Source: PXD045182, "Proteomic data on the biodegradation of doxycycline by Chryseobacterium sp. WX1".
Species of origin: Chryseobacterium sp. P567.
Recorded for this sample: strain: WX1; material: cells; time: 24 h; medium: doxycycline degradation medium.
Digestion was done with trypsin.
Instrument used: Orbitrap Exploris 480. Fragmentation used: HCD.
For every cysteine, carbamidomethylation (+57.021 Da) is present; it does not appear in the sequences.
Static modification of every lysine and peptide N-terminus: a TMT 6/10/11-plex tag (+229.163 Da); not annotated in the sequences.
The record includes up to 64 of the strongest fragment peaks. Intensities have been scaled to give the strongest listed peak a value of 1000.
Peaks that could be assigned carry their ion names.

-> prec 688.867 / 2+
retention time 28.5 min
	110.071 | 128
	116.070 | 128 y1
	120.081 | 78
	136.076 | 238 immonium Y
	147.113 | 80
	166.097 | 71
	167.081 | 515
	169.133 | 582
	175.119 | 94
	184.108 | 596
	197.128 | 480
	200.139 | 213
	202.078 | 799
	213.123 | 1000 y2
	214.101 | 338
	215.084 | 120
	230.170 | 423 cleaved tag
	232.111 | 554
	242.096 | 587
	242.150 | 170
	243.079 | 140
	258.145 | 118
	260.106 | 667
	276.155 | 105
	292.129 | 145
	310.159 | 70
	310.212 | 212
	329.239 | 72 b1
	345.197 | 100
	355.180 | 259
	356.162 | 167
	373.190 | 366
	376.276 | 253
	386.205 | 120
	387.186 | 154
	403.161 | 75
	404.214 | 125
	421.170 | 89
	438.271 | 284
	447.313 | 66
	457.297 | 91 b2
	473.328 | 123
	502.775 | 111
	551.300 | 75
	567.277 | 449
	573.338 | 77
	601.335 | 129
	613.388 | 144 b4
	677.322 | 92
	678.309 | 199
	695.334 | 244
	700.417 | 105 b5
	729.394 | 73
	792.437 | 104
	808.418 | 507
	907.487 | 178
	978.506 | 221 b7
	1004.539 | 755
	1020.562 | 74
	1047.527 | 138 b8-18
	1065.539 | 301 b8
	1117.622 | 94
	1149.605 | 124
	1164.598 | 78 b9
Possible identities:
  VQGVSYDSVPP | 99%
Share of listed intensity explained: 19%; Cleavages seen: 8 of 10; Neutral mass: 1375.719 Da